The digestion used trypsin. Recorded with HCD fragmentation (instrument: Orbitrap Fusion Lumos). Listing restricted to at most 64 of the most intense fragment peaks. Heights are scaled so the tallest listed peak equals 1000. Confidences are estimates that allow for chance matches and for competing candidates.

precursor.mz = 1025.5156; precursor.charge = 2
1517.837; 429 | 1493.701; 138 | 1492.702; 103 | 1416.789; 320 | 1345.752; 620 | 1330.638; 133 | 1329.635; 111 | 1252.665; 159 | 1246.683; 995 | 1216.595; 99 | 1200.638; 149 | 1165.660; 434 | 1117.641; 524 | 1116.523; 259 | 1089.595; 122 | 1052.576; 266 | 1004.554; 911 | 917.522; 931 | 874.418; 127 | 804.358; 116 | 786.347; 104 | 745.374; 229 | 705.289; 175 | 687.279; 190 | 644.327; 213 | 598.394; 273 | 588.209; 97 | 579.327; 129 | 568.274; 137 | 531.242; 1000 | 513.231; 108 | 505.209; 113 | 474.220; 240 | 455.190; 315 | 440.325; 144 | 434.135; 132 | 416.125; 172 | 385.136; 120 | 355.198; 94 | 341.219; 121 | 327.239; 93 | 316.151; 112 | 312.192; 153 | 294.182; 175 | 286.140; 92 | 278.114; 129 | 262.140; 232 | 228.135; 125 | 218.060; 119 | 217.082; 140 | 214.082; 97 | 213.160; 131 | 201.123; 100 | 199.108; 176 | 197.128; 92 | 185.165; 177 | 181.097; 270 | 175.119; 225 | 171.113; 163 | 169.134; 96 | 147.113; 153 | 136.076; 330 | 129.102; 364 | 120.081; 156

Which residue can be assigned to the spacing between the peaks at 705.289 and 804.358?
That is a gap of 99.069, so it matches valine (V) (residue mass 99.068).

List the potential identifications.
GC(+57.02)SEVTAVELSPIQSGFIR
Assignment confidence: very high, 99%

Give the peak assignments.
y1 at 175.119, y5 at 579.327, y8 at 917.522, y9 at 1004.554, y10 at 1117.641, y11 at 1246.683, y12 at 1345.752, y13 at 1416.789, y14 at 1517.837, b2 at 218.060, b4 at 434.135, b7 at 705.289, b8 at 804.358, b4-H2O at 416.125, b7-H2O at 687.279, b8-H2O at 786.347, int(AV) at 171.113, int(VT) at 201.123, int(SE) at 217.082, int(SEV) at 316.151, imm F at 120.081

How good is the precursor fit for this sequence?
The calculated m/z equals 1025.5173; accordingly, the error equals -1.7 ppm.

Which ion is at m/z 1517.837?
You are looking at y14 at m/z 1517.837, which corresponds to the last 14 residues (TAVELSPIQSGFIR), charge 1+.